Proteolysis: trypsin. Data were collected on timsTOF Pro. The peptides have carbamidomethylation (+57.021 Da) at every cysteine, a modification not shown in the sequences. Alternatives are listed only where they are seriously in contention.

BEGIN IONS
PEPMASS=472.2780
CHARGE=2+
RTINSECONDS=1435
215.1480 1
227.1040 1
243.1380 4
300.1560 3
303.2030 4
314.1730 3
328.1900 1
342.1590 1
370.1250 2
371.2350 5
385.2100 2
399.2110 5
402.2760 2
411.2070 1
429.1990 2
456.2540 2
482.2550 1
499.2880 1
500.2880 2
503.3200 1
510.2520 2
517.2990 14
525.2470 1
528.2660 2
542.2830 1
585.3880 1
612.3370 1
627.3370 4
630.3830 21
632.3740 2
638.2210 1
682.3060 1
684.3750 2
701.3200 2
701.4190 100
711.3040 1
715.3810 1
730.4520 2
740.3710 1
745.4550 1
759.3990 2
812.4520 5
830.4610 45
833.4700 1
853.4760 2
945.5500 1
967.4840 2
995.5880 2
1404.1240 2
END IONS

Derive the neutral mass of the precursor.
942.541 Da; that is (m/z − 1.00728) times 2.

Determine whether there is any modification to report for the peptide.
None.

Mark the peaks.
y3 +VGK at 303.2030, y4 +V at 402.2760, y5 +D at 517.2990, y6 +L at 630.3830, y7 +A at 701.4190, y8 +E at 830.4610, b2 +LE at 243.1380, b3 +A at 314.1730, b5 +LD at 542.2830, y5-H2O at 499.2880, y8-H2O at 812.4520, internal ALD at 300.1560, internal LDV at 328.1900, internal EALD at 429.1990

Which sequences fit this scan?
LEALDVVGK - 99%